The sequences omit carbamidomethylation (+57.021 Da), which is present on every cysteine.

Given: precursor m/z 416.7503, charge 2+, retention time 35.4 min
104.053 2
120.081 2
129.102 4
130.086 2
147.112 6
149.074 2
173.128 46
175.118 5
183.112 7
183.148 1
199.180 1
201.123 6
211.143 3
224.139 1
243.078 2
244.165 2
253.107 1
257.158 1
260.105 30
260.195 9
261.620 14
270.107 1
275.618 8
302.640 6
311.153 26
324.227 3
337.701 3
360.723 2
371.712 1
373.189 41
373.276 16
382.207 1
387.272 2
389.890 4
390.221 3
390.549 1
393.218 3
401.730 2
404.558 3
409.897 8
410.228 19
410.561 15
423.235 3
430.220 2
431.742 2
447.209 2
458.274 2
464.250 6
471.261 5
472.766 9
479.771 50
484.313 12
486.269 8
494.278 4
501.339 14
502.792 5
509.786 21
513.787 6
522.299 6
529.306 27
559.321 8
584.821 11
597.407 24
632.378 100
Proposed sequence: SLMQLLK
Reliability: 0.95
Calculated monoisotopic mass: 831.4888 Da | Precursor error: -3.3 ppm | Share of listed intensity explained: 42% | Cleavages seen: 5 of 6 | Protein: amidophosphoribosyltransferase (PPAR00522_LOCUS5685, A0A7S0UV96) | Precursor neutral mass: 831.486 Da | Order not shown by the fragments: S1-L2
Peak assignments:
632.38: y5+
173.13: a2+
373.19: int LMQ
373.28: y3+
501.34: y4+
484.31: y4-NH3+
260.20: y2+
486.27: int LMQL
183.11: b2-H2O+
201.12: b2+
147.11: y1+
129.10: y1-H2O+
130.09: y1-NH3+
104.05: imm M

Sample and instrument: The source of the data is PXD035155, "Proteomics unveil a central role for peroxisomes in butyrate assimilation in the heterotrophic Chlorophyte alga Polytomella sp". Organism: Polytomella sp. SAG 198.80. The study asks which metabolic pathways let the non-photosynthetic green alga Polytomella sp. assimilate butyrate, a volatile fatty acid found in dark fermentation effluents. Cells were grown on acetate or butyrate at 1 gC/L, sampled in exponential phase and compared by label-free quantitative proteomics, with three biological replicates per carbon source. Conditions of this sample: strain: SAG 198.80; material: cells; medium: HBP medium with butyrate (1 gC/L); time: exponential growth phase. Enzyme: trypsin. Acquisition was done on Q Exactive HF.